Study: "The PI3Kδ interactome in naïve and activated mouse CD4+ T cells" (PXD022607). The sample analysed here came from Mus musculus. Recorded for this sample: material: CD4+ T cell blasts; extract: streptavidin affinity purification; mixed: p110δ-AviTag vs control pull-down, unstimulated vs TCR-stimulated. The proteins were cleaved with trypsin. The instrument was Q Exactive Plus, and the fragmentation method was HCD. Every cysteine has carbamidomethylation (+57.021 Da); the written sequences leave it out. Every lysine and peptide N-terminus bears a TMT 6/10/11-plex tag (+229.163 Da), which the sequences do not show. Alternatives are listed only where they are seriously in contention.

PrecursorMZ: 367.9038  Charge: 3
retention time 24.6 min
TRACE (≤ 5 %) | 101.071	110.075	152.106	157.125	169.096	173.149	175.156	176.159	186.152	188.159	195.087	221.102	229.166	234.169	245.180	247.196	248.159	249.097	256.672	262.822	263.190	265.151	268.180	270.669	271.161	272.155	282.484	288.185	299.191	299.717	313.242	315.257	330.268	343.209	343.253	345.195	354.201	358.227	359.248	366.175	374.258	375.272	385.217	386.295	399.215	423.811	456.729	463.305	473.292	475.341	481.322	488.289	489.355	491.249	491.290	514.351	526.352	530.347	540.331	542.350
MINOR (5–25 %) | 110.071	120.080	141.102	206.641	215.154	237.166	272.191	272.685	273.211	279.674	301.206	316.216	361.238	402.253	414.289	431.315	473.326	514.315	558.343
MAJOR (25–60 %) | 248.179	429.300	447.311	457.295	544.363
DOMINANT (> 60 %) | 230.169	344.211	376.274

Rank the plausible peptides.
AGVTAPK, almost certain

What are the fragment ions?
230.169  whole tag
237.166  y2^2
272.685  y3^2
273.211  a1
301.206  b1
358.227  b2
359.248  y1-17
376.274  y1
429.300  a3
457.295  b3
473.326  y2
526.352  y3-18
530.347  a4
540.331  b4-18
544.363  y3
558.343  b4

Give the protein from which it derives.
Ankyrin repeat and LEM domain-containing protein 2 (Ankle2, Q6P1H6), residues 195 to 201.

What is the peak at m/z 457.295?
The m/z 457.295 peak is b3, meaning the first 3 residues (AGV), charge 1+.